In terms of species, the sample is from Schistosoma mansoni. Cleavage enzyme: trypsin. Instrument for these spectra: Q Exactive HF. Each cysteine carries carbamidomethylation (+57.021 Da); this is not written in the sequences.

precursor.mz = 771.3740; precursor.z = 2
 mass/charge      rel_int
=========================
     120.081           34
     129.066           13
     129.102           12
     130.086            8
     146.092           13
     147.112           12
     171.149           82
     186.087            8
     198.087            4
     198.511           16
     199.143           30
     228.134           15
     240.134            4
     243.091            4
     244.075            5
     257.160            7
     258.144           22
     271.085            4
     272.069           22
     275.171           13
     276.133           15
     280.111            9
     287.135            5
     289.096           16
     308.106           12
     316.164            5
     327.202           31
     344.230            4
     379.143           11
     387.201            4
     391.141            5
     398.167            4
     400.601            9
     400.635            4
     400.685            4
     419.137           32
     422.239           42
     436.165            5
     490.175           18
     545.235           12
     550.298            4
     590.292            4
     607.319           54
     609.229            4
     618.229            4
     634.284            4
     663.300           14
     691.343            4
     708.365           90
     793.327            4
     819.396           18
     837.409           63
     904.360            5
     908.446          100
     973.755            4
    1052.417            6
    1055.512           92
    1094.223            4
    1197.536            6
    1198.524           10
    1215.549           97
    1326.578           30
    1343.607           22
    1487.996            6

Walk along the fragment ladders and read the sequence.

For precursor m/z 771.3740 and charge 2+: neutral mass 1540.733 Da.

The y ions, taken from the C-terminus, build up from water plus a proton (19.018):
y1 147.112: +128.094 = K
y2 275.171: +128.059 = Q
y3 422.239: +147.068 = F
y4 550.298: +128.059 = Q
y5 607.319: +57.021 = G
y6 708.365: +101.046 = T
y7 837.409: +129.044 = E
y8 908.446: +71.037 = A
y9 1055.512: +147.066 = F
y10 1215.549: +160.037 = C(+57.02)
y11 1343.607: +128.058 = Q
Subtract the last y ion from the whole peptide (MH+): 198.13 = a gap consistent with V + V

b ladder as read from the N-terminus, with a proton (1.007) as the base:
b2 199.143: +198.136 = a gap consistent with V + V
b3 327.202: +128.059 = Q

That gives {198.136}QCFAETGQFQK; these steps do not settle the rest.

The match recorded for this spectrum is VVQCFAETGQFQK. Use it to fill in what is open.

The gap of 198.136 is VV, calculated 198.137.
Total: 1540.734 Da calculated, 1540.733 Da from the precursor.

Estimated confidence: 0.99
Labelled peaks: 120.081: imm(F); 129.102: y_1-H2O; 130.086: y_1-NH3; 147.112: y_1; 171.149: a_2; 186.087: internal GQ; 199.143: b_2; 228.134: internal VQ; 257.160: y_2-H2O; 258.144: y_2-NH3; 275.171: y_2; 276.133: internal QF; 280.111: internal CF-CO; 287.135: internal TGQ; 289.096: internal QC; 308.106: internal CF; 327.202: b_3; 379.143: internal CFA; 422.239: y_3; 436.165: internal QCF; 550.298: y_4; 590.292: y_5-NH3; 607.319: y_5; 663.300: y_11-H2O++; 691.343: y_6-NH3; 708.365: y_6; 819.396: y_7-H2O; 837.409: y_7; 908.446: y_8; 1055.512: y_9; 1197.536: y_10-H2O; 1198.524: y_10-NH3; 1215.549: y_10; 1326.578: y_11-NH3; 1343.607: y_11